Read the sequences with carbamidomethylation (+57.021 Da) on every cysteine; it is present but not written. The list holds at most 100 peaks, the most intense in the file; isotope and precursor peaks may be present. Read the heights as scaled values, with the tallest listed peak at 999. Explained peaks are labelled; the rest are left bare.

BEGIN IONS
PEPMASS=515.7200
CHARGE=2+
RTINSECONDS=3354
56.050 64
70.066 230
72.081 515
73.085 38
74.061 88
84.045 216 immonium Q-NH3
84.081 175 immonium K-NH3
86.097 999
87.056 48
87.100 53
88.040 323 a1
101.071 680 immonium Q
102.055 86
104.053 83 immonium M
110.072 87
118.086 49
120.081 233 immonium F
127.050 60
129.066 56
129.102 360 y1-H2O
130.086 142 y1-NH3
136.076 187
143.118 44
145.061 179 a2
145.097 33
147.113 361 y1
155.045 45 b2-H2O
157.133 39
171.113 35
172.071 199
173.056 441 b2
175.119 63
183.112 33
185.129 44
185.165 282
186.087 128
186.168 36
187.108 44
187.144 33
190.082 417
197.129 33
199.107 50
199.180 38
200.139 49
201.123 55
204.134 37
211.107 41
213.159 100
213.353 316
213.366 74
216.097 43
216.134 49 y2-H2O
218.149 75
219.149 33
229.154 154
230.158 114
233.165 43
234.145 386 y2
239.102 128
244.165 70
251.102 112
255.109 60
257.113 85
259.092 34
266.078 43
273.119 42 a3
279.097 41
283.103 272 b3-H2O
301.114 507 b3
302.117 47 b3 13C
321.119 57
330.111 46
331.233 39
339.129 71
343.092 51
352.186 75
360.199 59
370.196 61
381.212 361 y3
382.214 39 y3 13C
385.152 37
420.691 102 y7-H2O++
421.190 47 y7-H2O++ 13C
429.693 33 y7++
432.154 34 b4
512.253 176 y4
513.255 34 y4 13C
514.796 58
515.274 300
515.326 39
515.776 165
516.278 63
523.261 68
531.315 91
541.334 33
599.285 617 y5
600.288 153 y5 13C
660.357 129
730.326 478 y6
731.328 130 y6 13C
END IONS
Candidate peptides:
1. DGQMSMFSK: almost certain
Theoretical neutral mass: 1029.4260 Da
Matched intensity: 48%
Bonds covered: 7 of 8
Source protein: Catalase (CNAG_04981, J9VLB9)
Location: 399-407
Protein's organism: Cryptococcus neoformans

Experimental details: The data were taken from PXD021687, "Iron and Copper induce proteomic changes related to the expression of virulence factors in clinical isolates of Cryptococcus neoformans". The sample originates from Cryptococcus neoformans VNI. The study asks how combined iron and copper exposure changes the cytoplasmic proteome of two clinical isolates of Cryptococcus neoformans var. grubii VNI with high and low pathogenicity. Each isolate was grown in minimal medium with or without 50 µM iron plus 500 µM copper, in four biological replicates, and the conditions were compared by label-free quantitative proteomics. Protein digestion was performed with trypsin. The instrument in this experiment was Q Exactive HF.